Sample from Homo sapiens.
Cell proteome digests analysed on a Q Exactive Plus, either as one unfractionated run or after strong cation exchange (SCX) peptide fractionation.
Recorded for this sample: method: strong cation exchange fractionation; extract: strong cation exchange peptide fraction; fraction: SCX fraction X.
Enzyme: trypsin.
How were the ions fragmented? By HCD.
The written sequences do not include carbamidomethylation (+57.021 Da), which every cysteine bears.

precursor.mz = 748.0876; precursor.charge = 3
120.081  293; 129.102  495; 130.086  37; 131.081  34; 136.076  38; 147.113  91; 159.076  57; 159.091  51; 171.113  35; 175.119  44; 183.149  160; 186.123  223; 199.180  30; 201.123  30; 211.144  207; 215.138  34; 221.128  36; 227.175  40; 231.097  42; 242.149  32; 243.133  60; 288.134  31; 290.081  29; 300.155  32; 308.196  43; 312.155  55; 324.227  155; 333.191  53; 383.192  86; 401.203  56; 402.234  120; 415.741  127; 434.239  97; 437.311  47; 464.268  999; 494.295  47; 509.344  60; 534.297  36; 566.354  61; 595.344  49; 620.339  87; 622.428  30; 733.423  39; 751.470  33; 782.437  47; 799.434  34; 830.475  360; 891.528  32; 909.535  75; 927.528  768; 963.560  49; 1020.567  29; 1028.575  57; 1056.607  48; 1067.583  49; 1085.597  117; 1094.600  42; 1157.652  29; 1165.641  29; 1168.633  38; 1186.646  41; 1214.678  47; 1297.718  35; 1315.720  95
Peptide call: GKPLILEGTFTGTPPISVTWK
Certainty: 99%
Mods: none; Share of listed intensity explained: 88%; Bonds covered: 15 of 20; Organism: Homo sapiens; Precursor neutral mass: 2241.241 Da; Stretches of unproven order: G1-K2, P3-I5, G8-T9, S17-V18
Peak annotations:
120.081  293 imm F; 129.102  495 y1-H2O; 130.086  37 y1-NH3; 131.081  34 internal-GT-CO; 136.076  38 unassigned; 147.113  91 y1; 159.076  57 internal-GT; 159.091  51 imm W; 171.113  35 unassigned; 175.119  44 unassigned; 183.149  160 internal-PL-CO; 186.123  223 b2; 199.180  30 internal-LI-CO; 201.123  30 internal-IS; 211.144  207 internal-PL; 215.138  34 internal-LE-CO; 221.128  36 unassigned; 227.175  40 internal-LI; 231.097  42 unassigned; 242.149  32 unassigned; 243.133  60 internal-LE; 288.134  31 internal-TW; 290.081  29 unassigned; 300.155  32 internal-LEG; 308.196  43 internal-PPI; 312.155  55 unassigned; 324.227  155 internal-PLI; 333.191  53 y2; 383.192  86 unassigned; 401.203  56 internal-LEGT; 402.234  120 unassigned; 415.741  127 y7++; 434.239  97 y3; 437.311  47 internal-PLIL; 464.268  999 y8++; 494.295  47 internal-PPISV; 509.344  60 b5; 534.297  36 y10-H2O++; 566.354  61 internal-PLILE; 595.344  49 internal-PPISVT; 620.339  87 y5; 622.428  30 b6; 733.423  39 y6; 751.470  33 b7; 782.437  47 unassigned; 799.434  34 unassigned; 830.475  360 y7; 891.528  32 b9-H2O; 909.535  75 b9; 927.528  768 y8; 963.560  49 unassigned; 1020.567  29 unassigned; 1028.575  57 y9; 1056.607  48 b10; 1067.583  49 y10-H2O; 1085.597  117 y10; 1094.600  42 unassigned; 1157.652  29 b11; 1165.641  29 unassigned; 1168.633  38 y11-H2O; 1186.646  41 y11; 1214.678  47 b12; 1297.718  35 b13-H2O; 1315.720  95 b13